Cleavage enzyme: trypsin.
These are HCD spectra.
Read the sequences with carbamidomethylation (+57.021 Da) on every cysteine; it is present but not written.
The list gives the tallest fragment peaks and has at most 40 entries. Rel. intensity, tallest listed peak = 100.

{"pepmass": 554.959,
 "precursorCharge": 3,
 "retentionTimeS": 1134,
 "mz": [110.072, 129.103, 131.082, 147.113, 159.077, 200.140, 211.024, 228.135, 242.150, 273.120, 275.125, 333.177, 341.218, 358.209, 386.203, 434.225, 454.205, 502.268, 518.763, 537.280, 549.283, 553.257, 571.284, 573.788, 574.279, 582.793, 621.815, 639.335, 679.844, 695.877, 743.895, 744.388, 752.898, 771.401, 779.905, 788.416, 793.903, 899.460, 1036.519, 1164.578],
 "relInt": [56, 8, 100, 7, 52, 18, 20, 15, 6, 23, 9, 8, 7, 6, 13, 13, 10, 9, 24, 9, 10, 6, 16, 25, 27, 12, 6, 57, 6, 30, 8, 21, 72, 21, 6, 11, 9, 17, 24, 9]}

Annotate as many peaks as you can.
y1 +K (147.113); y3 +GE (333.177); y4 +T (434.225); y5 +H (571.284); y7 +SI (771.401); y8 +Q (899.460); y9 +H (1036.519); y9++ (518.763); y10 +Q (1164.578); y10++ (582.793); y11++ +I (639.335); y12++ +L (695.877); y13++ +N (752.898); y13+++ (502.268); y14++ +A (788.416); b2 +SA (159.077); b3 +N (273.120); b4 +L (386.203); y1-H2O (129.103); y10-H2O++ (573.788); y10-NH3++ (574.279); y13-H2O++ (743.895); y13-NH3++ (744.388); y14-NH3++ (779.905); a2 (131.082); a4 (358.209); prec-NH3+++ (549.283); internal-NL-CO (200.140); internal-NL (228.135); internal-IQ (242.150); internal-NLI (341.218); H immonium (110.072)

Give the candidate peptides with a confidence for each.
SANLIQHQSIHTGEK
Probability correct: 99%